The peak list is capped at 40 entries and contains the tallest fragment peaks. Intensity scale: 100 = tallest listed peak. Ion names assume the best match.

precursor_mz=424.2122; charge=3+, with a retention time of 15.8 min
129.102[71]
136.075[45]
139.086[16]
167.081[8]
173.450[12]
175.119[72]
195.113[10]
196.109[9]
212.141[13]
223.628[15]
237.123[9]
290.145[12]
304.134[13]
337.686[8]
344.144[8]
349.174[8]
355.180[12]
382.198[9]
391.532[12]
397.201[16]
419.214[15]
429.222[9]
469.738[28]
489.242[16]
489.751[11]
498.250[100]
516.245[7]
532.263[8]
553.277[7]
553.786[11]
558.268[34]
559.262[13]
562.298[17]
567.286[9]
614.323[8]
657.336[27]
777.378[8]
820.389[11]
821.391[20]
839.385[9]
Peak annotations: 175.12 = y(1) +R, 290.15 = y(2) +D, 223.63 = y(3) 2+ +R, 337.69 = y(5) 2+ +VE, 419.21 = y(6) 2+ +Y, 469.74 = y(7) 2+ +T, 498.25 = y(8) 2+ +G, 562.30 = y(9) 2+ +K, 167.08 = b(3) 2+ +M[Oxidation]KG, 429.22 = y(3)-NH3, 558.27 = y(4)-NH3, 657.34 = y(5)-NH3, 820.39 = y(6)-NH3, 489.24 = y(8)-H2O 2+, 553.79 = y(9)-NH3 2+, 212.14 = b(2)-CH4SO, 136.08 = imm(Y)
Proposed sequence: M[Oxidation]KGTYVERDR, high
Mods: oxidation on M1
Precursor error: +0.9 ppm
Backbone bonds with an ion: 8 of 9
Protein: U1 small nuclear ribonucleoprotein A (Snrpa, Q62189)
Protein positions: 103-112
Taxon: Mus musculus
Precursor neutral mass: 1269.615 Da
Order taken from the database: V6-E7

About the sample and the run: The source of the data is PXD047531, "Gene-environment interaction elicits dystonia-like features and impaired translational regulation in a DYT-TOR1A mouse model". Species sampled: Mus musculus. Tissue lysed in RIPA buffer, acetone precipitated, reduced and alkylated, separated by SDS-PAGE, each lane cut into 15 slices and digested in-gel with trypsin; nanoLC-MS/MS on Orbitrap Fusion, 30 min C18 gradient, HCD, data-dependent label-free acquisition. Sample details: material: cerebral cortex; treatment: naive (no nerve injury); fraction: 5. Cleaved with trypsin. Instrument used: Orbitrap Fusion. Fragmentation used: HCD.